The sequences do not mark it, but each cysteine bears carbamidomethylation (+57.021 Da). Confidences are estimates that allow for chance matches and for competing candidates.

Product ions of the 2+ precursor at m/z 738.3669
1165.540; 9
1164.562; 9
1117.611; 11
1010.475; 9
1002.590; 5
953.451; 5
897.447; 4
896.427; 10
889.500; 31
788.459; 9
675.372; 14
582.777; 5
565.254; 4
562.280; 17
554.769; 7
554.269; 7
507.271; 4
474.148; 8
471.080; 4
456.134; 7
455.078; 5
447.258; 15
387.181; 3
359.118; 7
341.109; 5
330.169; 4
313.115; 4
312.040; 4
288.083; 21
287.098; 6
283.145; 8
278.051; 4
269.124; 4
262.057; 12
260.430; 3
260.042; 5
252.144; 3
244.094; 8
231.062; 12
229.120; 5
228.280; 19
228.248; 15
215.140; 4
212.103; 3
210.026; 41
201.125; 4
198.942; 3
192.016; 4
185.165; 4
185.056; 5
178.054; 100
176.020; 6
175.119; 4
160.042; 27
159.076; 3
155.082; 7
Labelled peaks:
ion	m/z
b2+	231.062
int N[Deamidated]GA	244.094
b3+	288.083
int DIT	330.169
b4-H2O+	341.109
b4+	359.118
y5+	447.258
b5-H2O+	456.134
b5+	474.148
y6+	562.280
y7+	675.372
y8+	788.459
y9+	889.500
y10+	1002.590
y11+	1117.611
Assignment: DN[Deamidated]GADITLIDGGSVK
Chance of being right: 0.98
Next best: none
PTMs: deamidation on N2
Formula: C61H102N16O26
Theoretical neutral mass: 1474.7151 Da
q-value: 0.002
Residues the ladder does not order: D1-N2, G11-K15

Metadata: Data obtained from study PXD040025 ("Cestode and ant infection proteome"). Sample organism: Temnothorax nylanderi. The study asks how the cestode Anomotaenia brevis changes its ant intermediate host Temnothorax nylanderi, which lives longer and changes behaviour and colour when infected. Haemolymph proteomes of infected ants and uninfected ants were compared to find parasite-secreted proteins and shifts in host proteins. enzyme=trypsin. Tandem mass spectra were obtained on Q Exactive HF by means of HCD fragmentation.